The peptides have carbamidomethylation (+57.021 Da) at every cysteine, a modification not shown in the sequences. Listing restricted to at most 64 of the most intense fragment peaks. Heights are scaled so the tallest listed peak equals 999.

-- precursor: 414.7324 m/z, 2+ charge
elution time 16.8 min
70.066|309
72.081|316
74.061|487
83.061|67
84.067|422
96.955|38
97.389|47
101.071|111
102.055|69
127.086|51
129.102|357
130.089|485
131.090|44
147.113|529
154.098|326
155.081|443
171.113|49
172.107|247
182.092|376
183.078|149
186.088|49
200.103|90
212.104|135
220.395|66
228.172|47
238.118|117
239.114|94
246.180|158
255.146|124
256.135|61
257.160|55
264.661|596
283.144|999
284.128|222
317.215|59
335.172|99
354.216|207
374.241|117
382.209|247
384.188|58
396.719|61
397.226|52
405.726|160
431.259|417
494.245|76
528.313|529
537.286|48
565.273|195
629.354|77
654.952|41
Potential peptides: {"QATPGGAVK": "99%"}
PTMs: none
Chemical formula: C35H61N11O12
Precursor mass error: +0.2 ppm
From protein: Large ribosomal subunit protein uL14 (rplN, P0A473)
Protein positions: 45-53
Organism: Streptococcus pneumoniae
Residues the ladder does not order: Q1-A2
Assignments: 70.07 [immonium P] | 72.08 [immonium V] | 74.06 [immonium T] | 101.07 [a1] | 127.09 [internal PG-CO] | 129.10 [y1-H2O] | 130.09 [y1-NH3] | 131.09 [y1-NH3 iso1] | 147.11 [y1] | 155.08 [internal PG] | 171.11 [internal AV] | 172.11 [a2] | 182.09 [b2-H2O] | 183.08 [b2-NH3] | 186.09 [internal GGA] | 200.10 [b2] | 212.10 [internal PGG] | 228.17 [y2-H2O] | 246.18 [y2] | 264.66 [y6++] | 283.14 [b3-H2O] | 284.13 [b3-NH3] | 317.22 [y3] | 374.24 [y4] | 382.21 [internal PGGAV] | 405.73 [parent-H2O++] | 431.26 [y5] | 528.31 [y6] | 565.27 [b7-H2O] | 629.35 [y7]

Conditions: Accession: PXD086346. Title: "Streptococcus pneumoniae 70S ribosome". In terms of species, the sample is from Streptococcus pneumoniae TIGR4. The study checks for ribosomal protein bL27 and its N-terminal processing in purified 70S ribosomes of Streptococcus pneumoniae. Ribosomes from wild-type TIGR4 are compared with those from a TIGR4 mutant lacking the Prp protease, one run each. Sample conditions: strain: TIGR4; material: purified 70S ribosome; extract: in-gel trypsin digest, three gel slices. Digested with trypsin. Which instrument? Q Exactive HF.